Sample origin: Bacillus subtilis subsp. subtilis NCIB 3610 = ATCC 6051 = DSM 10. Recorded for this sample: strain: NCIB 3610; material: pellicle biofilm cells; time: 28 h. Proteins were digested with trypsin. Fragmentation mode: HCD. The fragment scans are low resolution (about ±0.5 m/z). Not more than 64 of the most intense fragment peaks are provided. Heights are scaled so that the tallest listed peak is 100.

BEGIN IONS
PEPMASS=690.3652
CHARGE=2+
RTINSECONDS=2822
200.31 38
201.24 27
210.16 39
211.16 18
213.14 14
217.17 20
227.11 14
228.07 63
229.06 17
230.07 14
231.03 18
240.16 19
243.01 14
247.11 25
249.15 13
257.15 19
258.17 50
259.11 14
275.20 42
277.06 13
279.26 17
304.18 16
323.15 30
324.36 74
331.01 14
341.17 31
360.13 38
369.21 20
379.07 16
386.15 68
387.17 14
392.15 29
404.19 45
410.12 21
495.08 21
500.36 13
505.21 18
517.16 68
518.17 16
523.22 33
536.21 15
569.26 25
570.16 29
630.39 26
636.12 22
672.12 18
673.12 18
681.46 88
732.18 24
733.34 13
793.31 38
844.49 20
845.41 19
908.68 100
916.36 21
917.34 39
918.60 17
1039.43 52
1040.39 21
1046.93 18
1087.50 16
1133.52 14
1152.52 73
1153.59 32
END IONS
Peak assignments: 275.20 [y2 +QK]; 404.19 [y3 +E]; 517.16 [y4 +I]; 630.39 [y5 +I]; 793.31 [y6 +Y]; 1039.43 [y8 +MD]; 1152.52 [y9 +L]; 228.07 [b2 +QV]; 341.17 [b3 +L]; 257.15 [y2-H2O]; 386.15 [y3-H2O]; 210.16 [b2-H2O]; 323.15 [b3-H2O]; 569.26 [b5-H2O]; 570.16 [b5-NH3]; 1087.50 [b9-H2O]; 681.46 [precursor-H2O²⁺]; 518.17 [y4 M+1]; 1040.39 [y8 M+1]; 1153.59 [y9 M+1]
Best hit: QVLMDYIIEQK
Conf.: very strong, 99%
Modified residues: none | Precursor mass error: -0.6 ppm | Backbone bonds with an ion: 7 of 10 | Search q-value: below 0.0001 | Protein: Trifunctional nucleotide phosphoesterase protein YfkN (yfkN, O34313) | Observed mass: 1378.716 Da | Order taken from the database: Q1-V2, M4-D5, Q10-K11